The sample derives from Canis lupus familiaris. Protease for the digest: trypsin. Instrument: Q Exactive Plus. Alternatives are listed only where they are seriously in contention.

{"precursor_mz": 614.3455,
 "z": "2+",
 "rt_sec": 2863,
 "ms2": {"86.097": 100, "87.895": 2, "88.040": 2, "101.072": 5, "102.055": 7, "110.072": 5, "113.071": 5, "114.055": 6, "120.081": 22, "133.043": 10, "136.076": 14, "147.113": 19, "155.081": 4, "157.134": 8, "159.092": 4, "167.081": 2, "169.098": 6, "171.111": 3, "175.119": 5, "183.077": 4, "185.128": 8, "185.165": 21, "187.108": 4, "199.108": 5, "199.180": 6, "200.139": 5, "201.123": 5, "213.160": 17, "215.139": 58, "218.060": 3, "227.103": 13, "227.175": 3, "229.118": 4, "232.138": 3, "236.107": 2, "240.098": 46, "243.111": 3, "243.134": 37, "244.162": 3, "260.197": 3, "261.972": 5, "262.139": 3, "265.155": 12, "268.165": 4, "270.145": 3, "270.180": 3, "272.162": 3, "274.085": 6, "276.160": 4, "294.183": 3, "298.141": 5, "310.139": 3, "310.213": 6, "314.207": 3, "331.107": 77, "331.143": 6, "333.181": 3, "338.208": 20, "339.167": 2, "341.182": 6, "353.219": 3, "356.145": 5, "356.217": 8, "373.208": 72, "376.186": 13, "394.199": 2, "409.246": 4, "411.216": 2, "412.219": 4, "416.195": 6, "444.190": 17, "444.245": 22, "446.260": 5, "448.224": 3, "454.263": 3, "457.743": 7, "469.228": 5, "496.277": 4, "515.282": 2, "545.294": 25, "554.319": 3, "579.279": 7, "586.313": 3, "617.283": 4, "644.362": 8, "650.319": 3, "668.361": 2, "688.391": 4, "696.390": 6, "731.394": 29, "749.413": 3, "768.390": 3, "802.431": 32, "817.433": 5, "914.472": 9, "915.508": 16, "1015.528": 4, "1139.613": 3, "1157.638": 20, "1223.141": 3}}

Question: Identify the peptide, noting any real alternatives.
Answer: VLTPEELLADK
Assignment confidence: 0.99
Runners-up: nothing close

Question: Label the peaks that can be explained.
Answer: 86.097 -> Imm-L/I, 185.165 -> a2, 147.113 -> y1, 213.160 -> b2, 914.472 -> y8, 457.743 -> y8++, 102.055 -> Imm-E, 446.260 -> y4, 817.433 -> y7, 1015.528 -> y9, 688.391 -> y6, 262.139 -> y2, 314.207 -> b3, 333.181 -> y3, 88.040 -> Imm-D

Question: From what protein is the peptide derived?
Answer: Eukaryotic translation initiation factor 3 subunit J (EIF3J, A0A8C0NGL3), residues 108 to 118.

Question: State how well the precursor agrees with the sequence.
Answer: The mass error is +0.5 ppm, as the calculated m/z is 614.3452.

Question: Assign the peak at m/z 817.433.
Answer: m/z 817.433 represents y7, namely the last 7 residues (EELLADK), charge 1+.